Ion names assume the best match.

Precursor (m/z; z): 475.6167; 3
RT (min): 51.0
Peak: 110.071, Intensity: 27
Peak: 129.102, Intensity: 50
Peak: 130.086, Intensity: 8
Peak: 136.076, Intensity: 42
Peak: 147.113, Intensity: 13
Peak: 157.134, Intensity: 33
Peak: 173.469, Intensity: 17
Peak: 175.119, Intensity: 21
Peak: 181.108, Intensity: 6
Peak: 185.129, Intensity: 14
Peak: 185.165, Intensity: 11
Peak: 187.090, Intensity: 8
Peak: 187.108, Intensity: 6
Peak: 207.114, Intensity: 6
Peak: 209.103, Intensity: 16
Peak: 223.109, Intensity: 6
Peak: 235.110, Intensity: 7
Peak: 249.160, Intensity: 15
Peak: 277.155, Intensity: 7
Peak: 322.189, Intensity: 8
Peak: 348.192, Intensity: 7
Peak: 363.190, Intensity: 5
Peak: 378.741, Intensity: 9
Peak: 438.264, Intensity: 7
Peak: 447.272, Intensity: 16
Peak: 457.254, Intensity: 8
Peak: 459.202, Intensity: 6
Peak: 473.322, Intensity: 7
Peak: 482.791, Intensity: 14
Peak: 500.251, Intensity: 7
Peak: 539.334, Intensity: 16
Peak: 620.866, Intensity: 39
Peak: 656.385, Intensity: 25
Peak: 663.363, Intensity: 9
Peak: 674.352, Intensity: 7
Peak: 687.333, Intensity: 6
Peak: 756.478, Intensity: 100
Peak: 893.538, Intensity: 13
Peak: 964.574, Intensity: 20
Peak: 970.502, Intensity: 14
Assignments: 110.071 is imm. H, 136.076 is imm. Y, 157.134 is a2, 175.119 is y1, 181.108 is int(AH-28), 185.129 is b2, 207.114 is int(AY-28), 209.103 is int(AH), 235.110 is int(AY), 249.160 is int(YI-28), 277.155 is int(YI), 322.189 is int(IAH), 348.192 is b3, 378.741 is y6^2+, 447.272 is y7^2+, 473.322 is y4, 482.791 is y8^2+, 539.334 is y9^2+, 620.866 is y10^2+, 656.385 is y11^2+, 756.478 is y6, 893.538 is y7, 964.574 is y8
First choice: LAYIAHPK(cm)LGKR
Reliability: likely
Neutral mass: 1423.828 Da

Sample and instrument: Organism(s): Homo sapiens. Doxycycline-induced BirA-Rho GTPase, 50 uM biotin 16 h, RIPA lysis, streptavidin pulldown, gel stacking band, trypsin digestion, nanoLC 3 h gradient, Orbitrap Fusion HCD, Mascot search. Sample details: material: immortalized podocytes, streptavidin pulldown; treatment: BioID bait Cdc42; genotype: wild type. Protein cleavage by trypsin. The instrument was Orbitrap Fusion.